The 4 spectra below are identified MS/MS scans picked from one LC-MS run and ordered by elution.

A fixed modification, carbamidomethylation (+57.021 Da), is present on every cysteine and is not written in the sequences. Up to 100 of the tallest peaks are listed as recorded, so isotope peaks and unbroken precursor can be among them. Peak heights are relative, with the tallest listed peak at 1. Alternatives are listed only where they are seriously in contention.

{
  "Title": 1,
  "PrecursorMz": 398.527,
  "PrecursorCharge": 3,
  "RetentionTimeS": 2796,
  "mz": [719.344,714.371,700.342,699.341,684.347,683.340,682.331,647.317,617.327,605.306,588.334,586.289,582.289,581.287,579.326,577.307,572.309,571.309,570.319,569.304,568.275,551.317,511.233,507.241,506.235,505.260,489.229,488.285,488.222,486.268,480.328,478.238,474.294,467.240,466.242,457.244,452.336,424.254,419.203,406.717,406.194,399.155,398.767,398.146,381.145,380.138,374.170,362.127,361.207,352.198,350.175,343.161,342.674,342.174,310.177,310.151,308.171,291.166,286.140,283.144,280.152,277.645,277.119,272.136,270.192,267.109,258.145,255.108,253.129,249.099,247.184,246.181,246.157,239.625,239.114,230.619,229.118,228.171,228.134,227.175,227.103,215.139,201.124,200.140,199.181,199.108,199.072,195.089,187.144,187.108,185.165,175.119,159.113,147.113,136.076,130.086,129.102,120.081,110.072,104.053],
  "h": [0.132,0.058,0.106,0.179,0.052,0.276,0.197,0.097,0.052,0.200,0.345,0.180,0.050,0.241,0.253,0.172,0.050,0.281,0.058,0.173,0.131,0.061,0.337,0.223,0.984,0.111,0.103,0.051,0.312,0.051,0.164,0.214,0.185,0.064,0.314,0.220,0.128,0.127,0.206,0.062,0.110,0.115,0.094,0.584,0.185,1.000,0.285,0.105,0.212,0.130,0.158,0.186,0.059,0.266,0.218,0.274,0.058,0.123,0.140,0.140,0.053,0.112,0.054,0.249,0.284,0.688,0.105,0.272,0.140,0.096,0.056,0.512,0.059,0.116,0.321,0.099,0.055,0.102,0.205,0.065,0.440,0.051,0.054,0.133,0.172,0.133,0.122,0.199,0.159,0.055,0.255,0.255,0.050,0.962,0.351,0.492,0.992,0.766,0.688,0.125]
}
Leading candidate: HEMLPEFYK
Certainty: 99%
Runners-up: -
Formula: C56H80N12O15S
Stretches of unproven order: H1-E2, M3-L4
Matched peaks: 104.05 M immonium, 110.07 H immonium, 120.08 F immonium, 129.10 y1-H2O, 130.09 y1-NH3, 136.08 Y immonium, 147.11 y1, 239.11 a2, 249.10 b2-H2O, 267.11 b2, 310.18 y2, 342.17 y5 2+, 342.67 y5 2+ iso1, 374.17 int(PEF), 380.14 b3-H2O, 381.15 b3-H2O iso1, 457.24 y3, 511.23 b4, 568.28 y4-H2O, 586.29 y4, 683.34 y5, 684.35 y5 iso1

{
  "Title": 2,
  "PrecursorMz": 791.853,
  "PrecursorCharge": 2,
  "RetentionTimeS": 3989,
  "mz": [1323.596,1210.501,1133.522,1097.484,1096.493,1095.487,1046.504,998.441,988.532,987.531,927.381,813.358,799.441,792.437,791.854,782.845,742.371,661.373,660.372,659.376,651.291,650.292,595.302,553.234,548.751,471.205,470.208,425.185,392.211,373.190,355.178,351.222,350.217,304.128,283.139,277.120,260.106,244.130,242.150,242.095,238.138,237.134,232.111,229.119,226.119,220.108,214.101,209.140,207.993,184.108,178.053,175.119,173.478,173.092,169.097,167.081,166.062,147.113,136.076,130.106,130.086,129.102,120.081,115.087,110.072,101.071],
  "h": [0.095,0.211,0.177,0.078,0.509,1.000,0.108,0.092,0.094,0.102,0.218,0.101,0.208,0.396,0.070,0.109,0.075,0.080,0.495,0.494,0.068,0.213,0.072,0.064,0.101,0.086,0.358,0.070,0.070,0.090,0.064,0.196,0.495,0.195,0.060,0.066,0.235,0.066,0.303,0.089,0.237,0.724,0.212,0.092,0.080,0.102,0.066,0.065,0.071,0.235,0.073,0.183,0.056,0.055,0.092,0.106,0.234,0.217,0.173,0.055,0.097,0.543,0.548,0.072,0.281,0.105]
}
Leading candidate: QMLDPANYGTGMER
Certainty: 99%
Runners-up: -
Formula: C65H103N19O23S2
Stretches of unproven order: Q1-M2, A6-N7, G9-E13
Matched peaks: 101.07 a1, 136.08 Y immonium, 175.12 y1, 232.11 a2, 242.10 b2-H2O, 260.11 b2, 283.14 int(PAN), 355.18 b3-H2O, 373.19 b3, 470.21 b4-H2O, 650.29 y6, 651.29 y6 iso1, 782.85 prec-H2O 2+, 791.85 prec 2+, 813.36 y7, 998.44 y9, 1095.49 y10, 1096.49 y10 iso1, 1210.50 y11, 1323.60 y12
Probable co-eluting peptide: VHLMNPMVPGLTGSK, charge 2, m/z 790.92; its peaks: 147.11 y1, 237.13 b2, 350.22 b3, 392.21 y4, 595.30 b5, 659.38 y7

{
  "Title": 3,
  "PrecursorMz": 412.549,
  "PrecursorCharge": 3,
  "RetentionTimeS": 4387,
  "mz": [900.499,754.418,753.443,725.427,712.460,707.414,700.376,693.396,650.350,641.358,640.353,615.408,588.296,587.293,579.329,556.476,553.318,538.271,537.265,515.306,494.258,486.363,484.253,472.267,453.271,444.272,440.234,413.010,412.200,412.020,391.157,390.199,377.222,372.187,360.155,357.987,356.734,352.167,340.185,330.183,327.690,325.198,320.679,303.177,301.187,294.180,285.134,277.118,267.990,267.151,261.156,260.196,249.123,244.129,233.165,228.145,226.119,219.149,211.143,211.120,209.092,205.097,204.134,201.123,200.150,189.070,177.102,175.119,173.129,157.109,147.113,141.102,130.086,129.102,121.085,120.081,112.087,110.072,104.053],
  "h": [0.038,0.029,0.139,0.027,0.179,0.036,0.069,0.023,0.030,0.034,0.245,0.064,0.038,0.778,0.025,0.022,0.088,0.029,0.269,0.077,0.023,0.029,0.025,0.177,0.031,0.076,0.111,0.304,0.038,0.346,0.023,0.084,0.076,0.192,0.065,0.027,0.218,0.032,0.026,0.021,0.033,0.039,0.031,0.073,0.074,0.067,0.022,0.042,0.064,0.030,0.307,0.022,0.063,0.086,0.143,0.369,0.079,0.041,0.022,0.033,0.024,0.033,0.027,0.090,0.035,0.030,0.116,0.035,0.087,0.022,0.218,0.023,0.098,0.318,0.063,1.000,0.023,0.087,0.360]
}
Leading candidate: MGFFLSLHQR
Certainty: 99%
Runners-up: -
Formula: C57H86N16O13S
Stretches of unproven order: M1-G2
Matched peaks: 104.05 M immonium, 110.07 H immonium, 112.09 R-NH3 immonium, 120.08 F immonium, 121.09 F immonium iso1, 157.11 y1-H2O, 175.12 y1, 189.07 b2, 303.18 y2, 320.68 y5 2+, 352.17 int(GFF), 377.22 y6 2+, 440.23 y3, 553.32 y4, 640.35 y5, 641.36 y5 iso1, 753.44 y6, 900.50 y7
Probable co-eluting peptide: RAPFDLFENK, charge 3, m/z 412.88; its peaks: 147.11 y1, 228.15 b2, 261.16 y2, 325.20 b3, 390.20 y3, 472.27 b4, 537.27 y4, 587.29 b5, 650.35 y5, 700.38 b6

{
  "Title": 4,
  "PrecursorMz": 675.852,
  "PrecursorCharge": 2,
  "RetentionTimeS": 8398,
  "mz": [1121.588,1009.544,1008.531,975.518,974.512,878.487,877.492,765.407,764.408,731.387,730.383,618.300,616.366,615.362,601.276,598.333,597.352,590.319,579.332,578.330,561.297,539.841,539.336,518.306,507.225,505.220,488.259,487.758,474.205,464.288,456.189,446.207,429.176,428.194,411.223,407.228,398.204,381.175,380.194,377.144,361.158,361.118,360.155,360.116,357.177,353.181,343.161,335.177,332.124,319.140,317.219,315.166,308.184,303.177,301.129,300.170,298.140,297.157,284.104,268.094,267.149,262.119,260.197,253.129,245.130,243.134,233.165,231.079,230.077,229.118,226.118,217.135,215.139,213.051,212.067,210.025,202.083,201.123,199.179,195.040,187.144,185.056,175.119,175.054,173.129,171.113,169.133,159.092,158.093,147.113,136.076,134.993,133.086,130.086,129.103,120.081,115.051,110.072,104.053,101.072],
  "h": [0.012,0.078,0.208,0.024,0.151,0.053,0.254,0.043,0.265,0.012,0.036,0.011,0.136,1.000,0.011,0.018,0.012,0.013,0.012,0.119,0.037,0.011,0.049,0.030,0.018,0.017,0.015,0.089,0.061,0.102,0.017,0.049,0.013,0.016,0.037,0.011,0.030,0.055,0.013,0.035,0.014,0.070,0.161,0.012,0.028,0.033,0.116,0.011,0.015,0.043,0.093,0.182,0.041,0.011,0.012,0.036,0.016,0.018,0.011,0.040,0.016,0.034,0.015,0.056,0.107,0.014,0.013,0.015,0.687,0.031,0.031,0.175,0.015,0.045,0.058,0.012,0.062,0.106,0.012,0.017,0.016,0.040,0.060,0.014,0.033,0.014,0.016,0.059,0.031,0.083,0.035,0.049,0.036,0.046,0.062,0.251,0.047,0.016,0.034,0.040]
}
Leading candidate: GGDIMLWNFGIK
Certainty: 90%
Runners-up: -
Formula: C63H95N15O16S
Stretches of unproven order: none
Matched peaks: 104.05 M immonium, 115.05 b2, 120.08 F immonium, 129.10 y1-H2O, 130.09 y1-NH3, 147.11 y1, 159.09 W immonium, 171.11 int(GI), 201.12 int(DI-CO), 202.08 a3, 212.07 b3-H2O, 217.14 int(IM-CO), 229.12 int(DI), 230.08 b3, 231.08 b3 iso1, 245.13 int(IM), 260.20 y2, 262.12 int(NF), 300.17 int(LW), 301.13 int(WN), 315.17 a4, 317.22 y3, 319.14 int(NFG), 343.16 b4, 446.21 a5, 456.19 b5-H2O, 464.29 y4, 474.21 b5, 505.22 int(WNFG), 561.30 y5-NH3, 578.33 y5, 579.33 y5 iso1, 764.41 y6, 765.41 y6 iso1, 877.49 y7, 1008.53 y8, 1009.54 y8 iso1

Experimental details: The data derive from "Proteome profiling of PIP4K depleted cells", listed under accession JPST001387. Species sampled: Homo sapiens. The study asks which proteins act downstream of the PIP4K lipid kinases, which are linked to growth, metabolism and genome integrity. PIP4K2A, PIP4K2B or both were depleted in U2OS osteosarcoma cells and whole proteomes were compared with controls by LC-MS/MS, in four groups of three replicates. Sample details: strain: U2OS; material: cells. The enzyme used for digestion was trypsin. MS instrument: Q Exactive.